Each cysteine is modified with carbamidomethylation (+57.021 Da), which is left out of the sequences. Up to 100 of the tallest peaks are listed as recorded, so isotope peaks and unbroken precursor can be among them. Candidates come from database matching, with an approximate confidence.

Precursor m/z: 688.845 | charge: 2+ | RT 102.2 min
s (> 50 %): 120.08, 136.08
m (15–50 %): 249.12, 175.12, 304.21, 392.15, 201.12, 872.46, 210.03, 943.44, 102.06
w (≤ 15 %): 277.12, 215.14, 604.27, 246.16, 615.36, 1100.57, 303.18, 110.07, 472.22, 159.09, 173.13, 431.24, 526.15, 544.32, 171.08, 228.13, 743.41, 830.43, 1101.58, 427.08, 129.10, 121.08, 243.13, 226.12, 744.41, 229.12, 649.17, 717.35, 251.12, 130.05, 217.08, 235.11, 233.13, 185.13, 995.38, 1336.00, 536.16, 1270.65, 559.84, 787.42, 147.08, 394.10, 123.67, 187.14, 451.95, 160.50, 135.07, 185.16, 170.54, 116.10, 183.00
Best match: FEDLEQALQQR (confidence 0.99)
Mods: none | Calculated mass: 1375.6732 Da | Backbone bonds with an ion: 9 of 10 | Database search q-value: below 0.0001 | Protein match: Tripartite motif-containing protein 3 (TRIM3, O75382) | Protein positions: 205-215 | Protein's organism: Homo sapiens | Neutral mass: 1375.675 Da | Residues the ladder does not order: F1-E2
Labelled peaks: Imm-E 102.06, Imm-F 120.08, Imm-F isotope 121.08, y1 175.12, a2 249.12, b2 277.12, y2 303.18, b3 392.15, y3 431.24, y4 544.32, y5 615.36, y6 743.41, y6 isotope 744.41, y7 872.46, y9 1100.57

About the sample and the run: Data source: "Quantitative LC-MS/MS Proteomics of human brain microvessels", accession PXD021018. Organism: Homo sapiens. Conditions of this sample: material: brain microvessels; extract: tryptic peptides (FASP). The proteins underwent trypsin digestion. Acquired on Q Exactive HF with HCD.